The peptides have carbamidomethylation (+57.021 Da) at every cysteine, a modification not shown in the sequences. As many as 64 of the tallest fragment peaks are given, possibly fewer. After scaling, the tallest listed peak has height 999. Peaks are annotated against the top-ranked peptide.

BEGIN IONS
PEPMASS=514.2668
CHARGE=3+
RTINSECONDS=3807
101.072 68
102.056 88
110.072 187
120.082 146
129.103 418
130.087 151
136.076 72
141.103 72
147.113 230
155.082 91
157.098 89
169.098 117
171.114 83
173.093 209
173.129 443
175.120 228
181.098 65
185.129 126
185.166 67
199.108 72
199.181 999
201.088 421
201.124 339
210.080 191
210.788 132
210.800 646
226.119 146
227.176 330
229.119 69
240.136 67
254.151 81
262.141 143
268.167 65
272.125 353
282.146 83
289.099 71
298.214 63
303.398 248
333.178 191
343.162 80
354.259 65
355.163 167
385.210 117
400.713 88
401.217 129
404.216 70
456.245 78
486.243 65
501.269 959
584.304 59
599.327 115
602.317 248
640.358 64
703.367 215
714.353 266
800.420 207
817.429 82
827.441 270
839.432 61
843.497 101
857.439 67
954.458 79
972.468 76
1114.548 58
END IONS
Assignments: 147.113 [y1] | 262.141 [y2] | 333.178 [y3] | 404.216 [y4] | 501.269 [y5] | 602.317 [y6] | 703.367 [y7] | 800.420 [y8] | 400.713 [y8²⁺] | 857.439 [y9] | 972.468 [y10] | 1114.548 [y12] | 714.353 [y15²⁺] | 227.176 [b2] | 298.214 [b3] | 129.103 [y1-H2O] | 130.087 [y1-NH3] | 584.304 [y6-H2O] | 839.432 [y9-H2O] | 954.458 [y10-H2O] | 199.181 [a2] | 240.136 [internal-PAA] | 272.125 [internal-AEA] | 343.162 [internal-AEAA] | 355.163 [internal-PAAD] | 385.210 [internal-IAEA] | 102.056 [E immonium]
Peptide matches:
- IIAEAAN[Deamidated]GPTTPAADK: 95%
Molecular formula: C66H109N17O25 | Monoisotopic mass: 1539.7781 Da | Precursor mass error: +0.3 ppm | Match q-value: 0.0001 | Species: Drosophila melanogaster

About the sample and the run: The sample under study is from Drosophila melanogaster. Enzymatic digestion was performed using trypsin. Precursors were fragmented using HCD.